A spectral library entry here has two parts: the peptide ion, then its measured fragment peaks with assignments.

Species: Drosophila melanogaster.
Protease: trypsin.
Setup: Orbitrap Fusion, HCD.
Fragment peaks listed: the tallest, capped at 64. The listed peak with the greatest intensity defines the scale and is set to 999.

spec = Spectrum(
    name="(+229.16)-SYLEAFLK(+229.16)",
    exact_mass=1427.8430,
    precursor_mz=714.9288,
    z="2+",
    mz=np.array([230.170, 722.392, 793.430, 376.276, 480.266, 317.202, 940.498, 707.466, 489.360, 1273.732, 593.350, 1271.725, 636.428, 836.508, 452.271, 949.592, 1270.725, 1053.583, 289.207, 912.504, 565.355, 694.398, 1112.656, 1199.688, 705.924, 765.435, 188.160, 176.160, 186.153, 462.255, 818.498, 173.150, 1071.592, 120.081, 299.192, 1253.710, 136.076, 1255.721, 175.156, 314.171, 249.160, 277.155, 248.181, 1025.588, 287.192, 348.155, 229.167, 406.197, 243.134, 775.419, 477.233, 922.488, 434.260, 364.161, 221.160, 1181.679, 552.347, 313.244, 1252.714, 478.302, 704.382, 721.386, 375.271, 699.924]),
    intensity=np.array([999, 738, 648, 624, 533, 464, 460, 448, 383, 379, 371, 368, 349, 293, 230, 199, 188, 180, 174, 157, 153, 141, 132, 129, 93, 88, 82, 68, 62, 60, 55, 55, 51, 41, 35, 34, 34, 33, 31, 31, 29, 29, 26, 25, 24, 23, 23, 20, 20, 20, 20, 18, 18, 17, 16, 16, 16, 16, 16, 16, 15, 15, 15, 15]),
    annotation=["intact tag", "b4", "b5", "y1", "b2", "b1", "b6", "y4", "y2", "", "b3", "", "y3", "y5", "a2", "y6", "", "b7", "a1", "a6", "a3", "a4", "y7", "", "precursor-H2O++", "a5", "", "", "", "b2-H2O", "y5-H2O", "", "", "imm F", "", "", "imm Y", "", "", "internal LEA", "internal YL-CO", "internal YL", "", "a7", "", "internal EAF", "", "internal YLE", "internal LE", "b5-H2O", "internal YLEA", "b6-H2O", "", "", "", "", "", "", "", "", "b4-H2O", "", "", ""]
)
How sure: confident, 99%

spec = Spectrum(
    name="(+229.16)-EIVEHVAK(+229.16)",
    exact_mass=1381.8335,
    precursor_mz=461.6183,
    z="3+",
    mz=np.array([447.314, 700.412, 472.299, 546.384, 571.368, 419.239, 376.277, 359.214, 230.171, 248.182, 209.141, 672.417, 444.305, 267.110, 221.104, 249.099, 405.241, 237.136, 342.225, 543.374, 331.219, 396.236, 683.444, 837.473, 446.312, 410.234, 557.352, 366.179, 414.750, 239.115, 809.477, 176.160, 290.184, 454.776, 569.336, 581.319, 468.773, 699.410, 188.160, 289.188, 471.315]),
    intensity=np.array([999, 596, 388, 342, 314, 305, 245, 239, 219, 98, 92, 91, 82, 70, 55, 55, 50, 47, 46, 42, 40, 37, 29, 26, 20, 20, 18, 16, 15, 14, 14, 13, 12, 12, 11, 11, 11, 10, 10, 10, 10]),
    annotation=["y2", "b4", "b2", "y3", "b3", "b5++", "y1", "b1", "intact tag", "", "internal HV-CO", "a4", "a2", "internal EH", "", "internal EH-H2O", "", "internal HV", "y4++", "a3", "a1", "", "y4", "b5", "", "b5-H2O++", "", "internal VEH", "", "internal EH-CO", "a5", "", "", "", "", "", "b6++", "", "", "", ""]
)
How sure: confident, 99%

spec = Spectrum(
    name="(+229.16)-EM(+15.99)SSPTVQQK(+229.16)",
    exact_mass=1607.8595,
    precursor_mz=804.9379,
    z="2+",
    mz=np.array([772.937, 230.170, 929.561, 331.217, 632.392, 359.212, 1387.741, 376.275, 1389.747, 616.313, 504.334, 1016.593, 729.919, 913.483, 814.414, 731.461, 764.427, 1386.740, 1103.625, 1186.663, 529.281, 1041.540, 588.318, 442.249, 885.488, 797.425, 273.212, 750.924, 680.311, 248.180, 763.931, 772.436, 1315.705, 615.366, 262.151, 330.233, 1111.594, 786.419, 1169.595, 475.271, 175.119, 506.248, 1010.546, 188.160, 977.481, 832.508, 501.287, 1370.719, 1369.719, 1187.596, 176.160, 895.470, 878.412, 505.776, 1451.735, 593.279, 652.316, 749.401, 598.303, 487.306, 614.383, 317.226, 1453.745, 186.153]),
    intensity=np.array([999, 420, 238, 205, 189, 188, 183, 160, 157, 149, 137, 112, 99, 91, 88, 86, 83, 82, 80, 75, 75, 69, 67, 65, 60, 55, 53, 50, 49, 48, 46, 43, 39, 39, 39, 36, 36, 35, 33, 31, 31, 30, 30, 29, 28, 28, 27, 27, 27, 27, 26, 26, 25, 24, 24, 23, 23, 22, 21, 21, 21, 21, 20, 20]),
    annotation=["precursor-CH4SO++", "intact tag", "y6", "a1", "y3", "b1", "", "y1", "", "b4-CH4SO", "y2", "y7", "", "b7-CH4SO", "b6-CH4SO", "y4", "", "", "y8", "y9-CH4SO", "b3-CH4SO", "b8-CH4SO", "", "b2-CH4SO", "", "", "", "", "b4", "", "", "", "", "y3-NH3", "", "", "", "", "b9-CH4SO", "", "", "b2", "", "", "b7", "y5", "", "", "", "", "", "", "b6", "", "", "b3", "a4", "", "", "y2-NH3", "y3-H2O", "", "", ""]
)
How sure: confident, 99%

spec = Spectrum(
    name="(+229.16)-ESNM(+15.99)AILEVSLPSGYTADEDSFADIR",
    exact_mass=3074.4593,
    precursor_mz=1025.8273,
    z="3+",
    mz=np.array([288.203, 778.361, 891.445, 354.165, 389.684, 708.368, 707.324, 446.226, 1644.722, 560.288, 1643.719, 827.447, 952.437, 243.134, 1004.529, 175.119, 714.362, 1133.571, 230.170, 1069.573, 377.182, 940.531, 280.129, 1239.549, 1138.501, 1067.464, 823.396, 1301.661, 863.450, 432.228, 502.768, 643.325, 750.366, 1237.663, 215.139, 242.114, 224.103, 211.108, 298.140, 183.113, 271.176, 799.452, 359.213, 185.092, 411.224, 403.230, 136.076, 1459.633, 157.097, 1232.641, 405.177, 1547.669, 615.330, 692.289, 488.214, 1168.643, 686.368, 621.336, 1546.666, 532.293, 376.276, 201.123, 474.267, 1319.671]),
    intensity=np.array([999, 873, 670, 657, 351, 341, 246, 245, 243, 217, 211, 211, 192, 190, 189, 186, 184, 154, 117, 112, 105, 103, 94, 85, 84, 83, 82, 82, 78, 77, 74, 70, 69, 68, 67, 66, 62, 61, 56, 54, 51, 50, 48, 47, 47, 44, 40, 39, 38, 37, 37, 37, 37, 37, 34, 34, 34, 33, 33, 31, 31, 30, 30, 30]),
    annotation=["y2", "b5", "b6", "", "", "y6", "b4", "", "y15 M+1", "b3", "y15", "b6-CH4SO", "y8", "internal LE", "b7", "y1", "b5-CH4SO", "b8", "intact tag", "b8-CH4SO", "", "b7-CH4SO", "", "y11", "y10", "y9", "y7", "b10-H2O", "a6", "", "", "b4-CH4SO", "a5", "", "internal LE-CO", "internal PSG", "internal PSG-H2O", "", "", "internal SL-H2O", "y2-NH3", "", "b1", "internal PS", "", "y3", "imm Y", "y13", "internal PS-CO", "b9", "internal PSGY", "y14 M+1", "", "", "", "b9-CH4SO", "", "y5", "y14", "a3", "", "internal SL", "y4", "b10"]
)
How sure: confident, 99%

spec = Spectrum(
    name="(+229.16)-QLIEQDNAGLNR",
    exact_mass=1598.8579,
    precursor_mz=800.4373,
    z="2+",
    mz=np.array([644.348, 358.229, 230.170, 471.313, 584.397, 330.234, 1444.747, 713.440, 956.526, 1442.740, 175.119, 1242.644, 1016.476, 1129.560, 887.434, 272.135, 791.924, 627.321, 443.318, 1441.740, 530.305, 1198.627, 841.499, 1070.569, 759.375, 459.267, 1370.703, 1427.724, 255.109, 247.197, 556.402, 1425.715, 571.306, 158.093, 1141.606, 188.160, 289.162, 176.160, 870.406, 1353.680, 442.241, 173.150, 186.153, 469.168, 1424.717, 998.466, 685.445, 736.409, 248.181, 425.214, 186.087, 791.431, 1181.601, 513.278, 243.109, 358.136, 742.347, 402.246, 355.125, 341.109, 240.098, 540.205, 385.219, 238.082]),
    intensity=np.array([999, 931, 685, 658, 497, 384, 377, 336, 331, 330, 309, 307, 279, 270, 229, 200, 167, 165, 149, 142, 129, 125, 122, 115, 106, 92, 81, 80, 79, 77, 74, 69, 69, 66, 63, 62, 59, 56, 56, 53, 53, 51, 50, 48, 48, 46, 45, 44, 44, 43, 43, 43, 43, 42, 42, 41, 38, 37, 36, 36, 36, 35, 35, 33]),
    annotation=["y6", "b1", "intact tag", "b2", "b3", "a1", "", "b4", "b6", "", "y1", "y11", "y9", "y10", "y8", "y2-NH3", "precursor-NH3++", "y6-NH3", "a2", "", "y5", "b9", "b5", "b7", "y7", "y4", "", "", "", "", "a3", "", "", "y1-NH3", "b8", "", "y2", "", "y8-NH3", "", "y4-NH3", "", "", "", "", "y9-H2O", "a4", "", "", "", "internal NA", "precursor-H2O++", "b9-NH3", "y5-NH3", "internal NAG", "internal QDN", "y7-NH3", "y3", "", "", "", "", "y3-NH3", ""]
)
How sure: confident, 99%